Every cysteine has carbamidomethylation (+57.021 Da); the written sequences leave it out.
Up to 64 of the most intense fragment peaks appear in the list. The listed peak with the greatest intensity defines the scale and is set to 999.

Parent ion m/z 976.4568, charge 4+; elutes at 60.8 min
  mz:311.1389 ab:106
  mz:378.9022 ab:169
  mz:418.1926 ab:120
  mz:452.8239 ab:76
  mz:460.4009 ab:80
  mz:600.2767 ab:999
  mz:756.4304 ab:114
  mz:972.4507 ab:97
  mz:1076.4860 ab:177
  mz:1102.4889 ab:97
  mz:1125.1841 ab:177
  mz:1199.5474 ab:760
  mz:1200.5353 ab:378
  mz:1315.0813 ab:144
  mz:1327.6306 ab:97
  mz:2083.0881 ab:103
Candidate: TSTGAIFNNAAQVWNHTFYFSSMKPPMSGGGGEPTGR - toss-up
Assignments:
  mz:311.1389 ab:106 (FY internal)
  mz:378.9022 ab:169 (n/a)
  mz:418.1926 ab:120 (b5)
  mz:452.8239 ab:76 (n/a)
  mz:460.4009 ab:80 (n/a)
  mz:600.2767 ab:999 (y13²⁺)
  mz:756.4304 ab:114 (n/a)
  mz:972.4507 ab:97 (b18-NH3²⁺)
  mz:1076.4860 ab:177 (n/a)
  mz:1102.4889 ab:97 (y12)
  mz:1125.1841 ab:177 (n/a)
  mz:1199.5474 ab:760 (y13)
  mz:1200.5353 ab:378 (n/a)
  mz:1315.0813 ab:144 (n/a)
  mz:1327.6306 ab:97 (y14)
  mz:2083.0881 ab:103 (n/a)

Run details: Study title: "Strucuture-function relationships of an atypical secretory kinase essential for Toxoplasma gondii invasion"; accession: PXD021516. The sample comes from Toxoplasma gondii GT1. The proteins underwent trypsin digestion. The experiment used Q Exactive Plus as its mass spectrometer.